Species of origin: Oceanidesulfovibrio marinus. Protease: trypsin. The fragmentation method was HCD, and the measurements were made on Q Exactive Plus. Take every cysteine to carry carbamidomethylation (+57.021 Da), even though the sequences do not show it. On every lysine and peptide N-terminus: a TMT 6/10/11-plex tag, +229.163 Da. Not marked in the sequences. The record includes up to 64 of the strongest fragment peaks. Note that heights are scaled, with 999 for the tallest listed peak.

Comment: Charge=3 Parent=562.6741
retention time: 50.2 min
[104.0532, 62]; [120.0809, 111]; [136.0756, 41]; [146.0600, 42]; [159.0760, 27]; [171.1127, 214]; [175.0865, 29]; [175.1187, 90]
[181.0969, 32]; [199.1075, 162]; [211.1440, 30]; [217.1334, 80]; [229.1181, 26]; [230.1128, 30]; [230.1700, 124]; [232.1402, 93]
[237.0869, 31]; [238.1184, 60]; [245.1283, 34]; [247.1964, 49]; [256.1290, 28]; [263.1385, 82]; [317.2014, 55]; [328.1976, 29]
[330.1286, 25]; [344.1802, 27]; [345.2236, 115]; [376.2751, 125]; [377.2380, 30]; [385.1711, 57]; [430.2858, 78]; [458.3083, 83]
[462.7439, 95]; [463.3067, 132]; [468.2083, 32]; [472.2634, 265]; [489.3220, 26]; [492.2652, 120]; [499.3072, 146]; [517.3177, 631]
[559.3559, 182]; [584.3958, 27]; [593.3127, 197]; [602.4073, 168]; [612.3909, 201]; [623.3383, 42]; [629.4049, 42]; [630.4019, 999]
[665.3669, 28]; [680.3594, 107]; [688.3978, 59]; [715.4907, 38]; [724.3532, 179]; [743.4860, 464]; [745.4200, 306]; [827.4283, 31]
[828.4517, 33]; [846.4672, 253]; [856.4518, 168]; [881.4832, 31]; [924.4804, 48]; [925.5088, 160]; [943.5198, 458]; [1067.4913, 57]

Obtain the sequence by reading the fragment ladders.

Precursor record: m/z 562.6741 | charge 3+ | neutral mass 1685.000 Da.

Here is the y series, read from the C-terminus and starting from water plus a proton (19.018):
y1 175.1187: +156.1009 = R
y2 232.1402: +57.0215 = G
y3 345.2236: +113.0834 = L/I
y4 458.3083: +113.0847 = L/I
y5 559.3559: +101.0476 = T
y6 688.3978: +129.0419 = E
y7 745.4200: +57.0222 = G
y8 846.4672: +101.0472 = T
y9 943.5198: +97.0526 = P
Last y -> MH+ (whole peptide): 742.49 = an unassigned stretch

b ladder, starting at 1.007 for a proton, read from the N-terminus:
b1 317.2014: +316.1941 = S with the terminal +229.16
b2 430.2858: +113.0844 = L/I
b3 517.3177: +87.0319 = S
b4 630.4019: +113.0842 = L/I
b5 743.4860: +113.0841 = L/I

The peptide in the match is SLSILPTGETILGR, at 1684.993 Da by calculation. Telling L from I takes more than these masses.

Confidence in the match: 99%
Fragment ions:
  630.4019 b4
  517.3177 b3
  743.4860 b5
  943.5198 y9
  745.4200 y7
  472.2634 y9^2
  846.4672 y8
  171.1127 internal LG
  612.3909 b4-H2O
  559.3559 y5
  602.4073 a4
  199.1075 internal PT
  925.5088 y9-H2O
  499.3072 b3-H2O
  230.1700 whole tag
  345.2236 y3
  232.1402 y2
  175.1187 y1
  458.3083 y4
  430.2858 b2
  238.1184 internal PTG-H2O
  688.3978 y6
  385.1711 internal PTGE
  317.2014 b1
  715.4907 a5
  828.4517 y8-H2O
  181.0969 internal PT-H2O
  211.1440 internal LP
  328.1976 y3-NH3
  256.1290 internal PTG
  159.0760 internal TG
  344.1802 internal ETI
  489.3220 a3